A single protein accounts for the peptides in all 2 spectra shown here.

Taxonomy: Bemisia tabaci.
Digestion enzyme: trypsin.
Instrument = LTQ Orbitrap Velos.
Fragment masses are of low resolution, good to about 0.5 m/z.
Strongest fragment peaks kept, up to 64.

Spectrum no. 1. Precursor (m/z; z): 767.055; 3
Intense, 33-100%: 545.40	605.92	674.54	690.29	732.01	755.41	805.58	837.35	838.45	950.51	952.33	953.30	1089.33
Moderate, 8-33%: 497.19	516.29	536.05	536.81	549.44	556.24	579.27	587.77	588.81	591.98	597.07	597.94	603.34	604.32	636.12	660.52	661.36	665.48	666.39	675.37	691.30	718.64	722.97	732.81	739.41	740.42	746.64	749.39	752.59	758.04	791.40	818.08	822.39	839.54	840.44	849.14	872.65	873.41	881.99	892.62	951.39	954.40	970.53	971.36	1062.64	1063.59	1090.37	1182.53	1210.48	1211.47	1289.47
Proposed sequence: RLTGKHETSSIHDFSSGVANR [99%]
Labelled peaks: 732.01 -> b13^2; 952.33 -> y9; 837.35 -> y8; 674.54 -> b12^2; 545.40 -> y10^2; 1089.33 -> y10; 605.92 -> b11^2; 953.30 -> y9 isotope; 690.29 -> y7; 838.45 -> y8 isotope; 805.58 -> b14^2; 722.97 -> b13-H2O^2; 1090.37 -> y10 isotope; 1210.48 -> b11; 739.41 -> y14^2; 556.24 -> b5; 603.34 -> y6; 822.39 -> b7; 970.53 -> b18^2; 849.14 -> b15^2; 1211.47 -> b11 isotope; 892.62 -> b16^2; 691.30 -> y7 isotope; 516.29 -> y5; 604.32 -> y6 isotope; 549.44 -> b10^2; 1289.47 -> y12; 872.65 -> y16^2

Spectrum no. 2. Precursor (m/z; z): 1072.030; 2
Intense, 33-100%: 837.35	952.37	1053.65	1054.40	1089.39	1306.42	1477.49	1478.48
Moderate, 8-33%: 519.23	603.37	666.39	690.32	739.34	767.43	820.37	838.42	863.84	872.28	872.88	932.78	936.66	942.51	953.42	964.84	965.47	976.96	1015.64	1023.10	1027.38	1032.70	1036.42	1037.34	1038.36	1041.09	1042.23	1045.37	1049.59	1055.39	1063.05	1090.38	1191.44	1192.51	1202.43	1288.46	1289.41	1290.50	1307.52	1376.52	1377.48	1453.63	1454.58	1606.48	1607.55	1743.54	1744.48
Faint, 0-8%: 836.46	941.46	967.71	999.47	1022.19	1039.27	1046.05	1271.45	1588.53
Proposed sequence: LTGKHETSSIHDFSSGVANR [99%]
Labelled peaks: 1054.40 -> b10; 837.35 -> y8; 1089.39 -> y10; 1306.42 -> b12; 1477.49 -> y14; 1478.48 -> y14 isotope; 952.37 -> y9; 872.88 -> y16^2; 838.42 -> y8 isotope; 1036.42 -> b10-H2O; 1063.05 -> parent-H2O^2; 1376.52 -> y13; 1606.48 -> y15; 1289.41 -> y12 or b12-NH3; 1307.52 -> b12 isotope; 1090.38 -> y10 isotope; 953.42 -> y9 isotope; 690.32 -> y7; 1744.48 -> y16 isotope; 1055.39 -> b10 isotope; 1743.54 -> y16; 964.84 -> y18^2; 1191.44 -> b11; 1015.64 -> y19^2; 767.43 -> b7; 1377.48 -> y13 isotope; 1607.55 -> y15 isotope; 1288.46 -> b12-H2O; 1453.63 -> b13; 1454.58 -> b13 isotope; 1202.43 -> y11; 519.23 -> b5-H2O; 603.37 -> y6; 666.39 -> b6; 1192.51 -> b11 isotope; 739.34 -> a7 or y14^2; 941.46 -> b9; 1588.53 -> y15-H2O; 1271.45 -> y12-H2O; 836.46 -> b8-H2O

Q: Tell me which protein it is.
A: Glutamine synthetase (BEMITA_LOCUS6717, A0A7S5HG41).

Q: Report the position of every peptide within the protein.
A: RLTGKHETSSIHDFSSGVANR (305-325), LTGKHETSSIHDFSSGVANR (306-325).

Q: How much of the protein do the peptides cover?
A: Covered: 21 of 369 residues = 6%.